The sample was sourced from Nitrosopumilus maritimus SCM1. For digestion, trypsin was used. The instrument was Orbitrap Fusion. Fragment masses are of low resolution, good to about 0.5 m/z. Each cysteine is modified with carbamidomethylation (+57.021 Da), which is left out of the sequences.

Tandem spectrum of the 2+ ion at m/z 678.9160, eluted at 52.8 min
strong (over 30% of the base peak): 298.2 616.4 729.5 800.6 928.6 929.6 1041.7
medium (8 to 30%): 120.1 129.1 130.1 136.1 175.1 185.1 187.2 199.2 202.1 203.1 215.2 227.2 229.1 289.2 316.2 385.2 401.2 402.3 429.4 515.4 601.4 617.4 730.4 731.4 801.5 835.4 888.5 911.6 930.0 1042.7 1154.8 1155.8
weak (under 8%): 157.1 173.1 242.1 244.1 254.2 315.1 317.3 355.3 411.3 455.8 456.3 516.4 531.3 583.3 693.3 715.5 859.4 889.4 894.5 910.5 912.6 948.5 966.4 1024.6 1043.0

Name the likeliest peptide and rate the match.
1. TTILQALTLLNR (confidence 0.99)

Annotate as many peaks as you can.
y8 928.6; y7 800.6; y9 1041.7; b3-H2O 298.2; y6 729.5; y5 616.4; y8 isotope 929.6; y9 isotope 1042.7; y7 isotope 801.5; b2-H2O 185.1; b2 203.1; y4 515.4; b3 316.2; y3 402.3; y8-NH3 911.6; y1 or a2 175.1; y6 isotope 730.4; b4 429.4; y10 1154.8; y5 isotope 617.4; y2 289.2; y3-NH3 385.2; a4 or y7++ 401.2; y9-NH3 1024.6; y8-H2O 910.5; b4-H2O 411.3; y8-H2O++ 455.8; y8-NH3 isotope 912.6; y1-H2O 157.1; y4 isotope 516.4